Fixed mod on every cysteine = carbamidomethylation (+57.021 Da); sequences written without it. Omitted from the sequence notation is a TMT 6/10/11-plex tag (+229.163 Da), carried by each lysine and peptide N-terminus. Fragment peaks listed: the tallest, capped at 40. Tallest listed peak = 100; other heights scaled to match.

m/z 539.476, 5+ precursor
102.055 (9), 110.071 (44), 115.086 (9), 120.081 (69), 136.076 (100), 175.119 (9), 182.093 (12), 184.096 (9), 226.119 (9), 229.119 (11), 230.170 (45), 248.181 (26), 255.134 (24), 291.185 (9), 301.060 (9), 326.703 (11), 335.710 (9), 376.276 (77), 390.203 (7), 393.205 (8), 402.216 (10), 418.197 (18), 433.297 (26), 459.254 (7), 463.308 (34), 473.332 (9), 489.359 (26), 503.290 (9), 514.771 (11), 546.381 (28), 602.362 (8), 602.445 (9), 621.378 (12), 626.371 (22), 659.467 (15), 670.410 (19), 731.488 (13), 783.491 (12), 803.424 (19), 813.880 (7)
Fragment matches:
| m/z | ion |
|---|---|
| 102.06 | imm(E) |
| 110.07 | imm(H) |
| 120.08 | imm(F) |
| 136.08 | imm(Y) |
| 226.12 | PQ internal |
| 229.12 | LD internal |
| 230.17 | tag ion |
| 376.28 | y1 |
| 402.22 | b5²⁺ |
| 463.31 | y2 |
| 514.77 | b7²⁺ |
| 626.37 | y3 |
| 803.42 | b5 |
| 813.88 | b13-H2O²⁺ |
ID: YHTTAPQLDEDGSYFLYSK (prob. 90%)
Modifications: only the fixed ones | Chemical formula: C118[13C]8H183N25[15N]2O38 | Calculated monoisotopic mass: 2692.3426 Da | Share of listed intensity explained: 57% | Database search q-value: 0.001 | Stretches of unproven order: Y1-A5, P6-Q7, L8-L16

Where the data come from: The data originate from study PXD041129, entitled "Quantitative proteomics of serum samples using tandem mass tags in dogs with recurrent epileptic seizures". The analysed material came from Canis lupus. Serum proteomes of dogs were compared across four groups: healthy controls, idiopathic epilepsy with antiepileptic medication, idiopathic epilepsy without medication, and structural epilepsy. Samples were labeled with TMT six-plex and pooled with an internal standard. Proteins were proteolysed with trypsin. The instrument in this experiment was Q Exactive.